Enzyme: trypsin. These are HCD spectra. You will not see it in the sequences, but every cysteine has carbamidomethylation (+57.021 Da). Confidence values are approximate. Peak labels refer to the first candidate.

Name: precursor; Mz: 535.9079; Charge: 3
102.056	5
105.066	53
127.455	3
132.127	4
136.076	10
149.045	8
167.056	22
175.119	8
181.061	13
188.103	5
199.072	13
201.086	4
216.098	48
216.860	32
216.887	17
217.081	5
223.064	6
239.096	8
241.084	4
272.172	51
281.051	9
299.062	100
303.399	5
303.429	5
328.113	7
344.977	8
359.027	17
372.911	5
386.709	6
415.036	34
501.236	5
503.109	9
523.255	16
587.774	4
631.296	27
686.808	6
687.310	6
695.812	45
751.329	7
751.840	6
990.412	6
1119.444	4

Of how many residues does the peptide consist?
Number of residues: 14.

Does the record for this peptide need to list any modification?
None.

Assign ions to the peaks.
175.119: y1 +R
272.172: y2 +P
386.709: y6^2+
523.255: y9^2+ +GSE
587.774: y10^2+ +E
631.296: y11^2+ +S
695.812: y12^2+ +E
216.098: b2 +SQ
686.808: y12-H2O^2+
751.329: y13-NH3^2+
199.072: b2-NH3
328.113: b3-NH3
188.103: a2
102.056: imm(E)
687.310: y12-H2O^2+ isotope

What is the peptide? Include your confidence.
SQESEGSESQREPR
Match confidence: near certain, 99%

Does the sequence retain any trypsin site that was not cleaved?
Missed cleavages: 1; C-terminal to R11.